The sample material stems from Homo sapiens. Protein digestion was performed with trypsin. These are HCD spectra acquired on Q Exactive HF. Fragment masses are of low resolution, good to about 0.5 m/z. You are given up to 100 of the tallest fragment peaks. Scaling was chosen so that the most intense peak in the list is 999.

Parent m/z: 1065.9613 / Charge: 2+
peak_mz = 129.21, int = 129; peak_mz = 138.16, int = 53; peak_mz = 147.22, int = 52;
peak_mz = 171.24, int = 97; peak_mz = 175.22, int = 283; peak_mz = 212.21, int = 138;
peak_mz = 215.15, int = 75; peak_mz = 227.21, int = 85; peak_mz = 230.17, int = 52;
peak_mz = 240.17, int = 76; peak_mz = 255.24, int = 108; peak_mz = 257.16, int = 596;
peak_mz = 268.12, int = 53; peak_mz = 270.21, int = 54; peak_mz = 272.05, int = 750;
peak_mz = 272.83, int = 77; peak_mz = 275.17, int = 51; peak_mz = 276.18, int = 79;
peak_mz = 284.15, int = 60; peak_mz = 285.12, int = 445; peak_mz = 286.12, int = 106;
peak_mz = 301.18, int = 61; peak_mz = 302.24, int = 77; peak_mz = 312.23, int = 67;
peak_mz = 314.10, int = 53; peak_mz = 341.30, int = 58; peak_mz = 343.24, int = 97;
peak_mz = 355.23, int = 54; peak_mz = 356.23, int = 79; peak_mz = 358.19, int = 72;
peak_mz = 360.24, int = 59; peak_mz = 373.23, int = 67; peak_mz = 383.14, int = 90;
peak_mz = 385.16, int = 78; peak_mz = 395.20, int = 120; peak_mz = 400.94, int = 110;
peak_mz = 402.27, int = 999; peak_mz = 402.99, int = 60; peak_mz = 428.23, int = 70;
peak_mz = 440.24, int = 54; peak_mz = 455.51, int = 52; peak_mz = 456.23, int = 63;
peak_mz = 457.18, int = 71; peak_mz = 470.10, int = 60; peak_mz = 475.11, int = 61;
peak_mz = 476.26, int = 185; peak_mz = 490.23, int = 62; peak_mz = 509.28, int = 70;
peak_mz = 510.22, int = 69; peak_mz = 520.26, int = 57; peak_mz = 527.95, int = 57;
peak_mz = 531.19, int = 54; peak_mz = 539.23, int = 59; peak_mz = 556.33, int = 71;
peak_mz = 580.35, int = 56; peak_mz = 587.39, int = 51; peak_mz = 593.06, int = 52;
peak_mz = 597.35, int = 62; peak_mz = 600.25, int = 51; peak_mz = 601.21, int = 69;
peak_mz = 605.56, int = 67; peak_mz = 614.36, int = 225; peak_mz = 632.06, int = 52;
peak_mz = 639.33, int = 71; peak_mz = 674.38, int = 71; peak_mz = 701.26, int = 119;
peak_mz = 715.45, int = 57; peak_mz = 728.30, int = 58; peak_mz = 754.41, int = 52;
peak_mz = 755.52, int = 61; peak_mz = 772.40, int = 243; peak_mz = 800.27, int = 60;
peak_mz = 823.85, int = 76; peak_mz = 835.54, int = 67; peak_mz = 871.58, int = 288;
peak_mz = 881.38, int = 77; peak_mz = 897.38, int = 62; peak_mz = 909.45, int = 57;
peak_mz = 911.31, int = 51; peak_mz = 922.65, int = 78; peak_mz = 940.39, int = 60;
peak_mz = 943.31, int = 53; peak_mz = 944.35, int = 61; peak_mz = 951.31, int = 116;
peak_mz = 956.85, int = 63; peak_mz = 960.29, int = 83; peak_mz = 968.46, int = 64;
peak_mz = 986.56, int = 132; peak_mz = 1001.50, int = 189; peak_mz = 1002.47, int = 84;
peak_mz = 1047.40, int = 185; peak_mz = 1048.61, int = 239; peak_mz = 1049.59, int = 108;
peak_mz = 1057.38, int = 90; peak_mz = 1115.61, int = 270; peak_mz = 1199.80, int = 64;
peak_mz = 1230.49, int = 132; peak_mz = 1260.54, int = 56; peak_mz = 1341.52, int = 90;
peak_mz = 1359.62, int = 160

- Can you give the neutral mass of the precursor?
  With 1.00728 as the proton mass, (m/z − 1.00728) × 2 = 2129.908 Da.

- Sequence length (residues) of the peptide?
  Peptide length = 19 residues.

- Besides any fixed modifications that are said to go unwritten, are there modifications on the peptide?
  No, there is none to report.

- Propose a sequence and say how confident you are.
  HFKDEDEDEDVASPDGLGR
ID confidence: 99%
Alternatives: -

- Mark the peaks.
  y1	175.22
y4	402.27
y6	614.36
y7	701.26
y9	871.58
y10	986.56
y11	1115.61
y12	1230.49
y13	1359.62
b2	285.12
b10	1260.54
y2-NH3	215.15
y6-NH3	597.35
y10-H2O	968.46
b3-H2O	395.20
b5-H2O	639.33
b11-H2O	1341.52
a2	257.16
b6 or y8	772.40

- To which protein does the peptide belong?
  Zinc finger and BTB domain-containing protein 7A (ZBTB7A, O95365), residues 537 to 555.

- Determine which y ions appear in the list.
  y1, y4, y6, y7, y9, y10, y11, y12 and y13.

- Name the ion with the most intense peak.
  The peak at m/z 402.27 is y4: the last 4 residues (GLGR), charge 1+.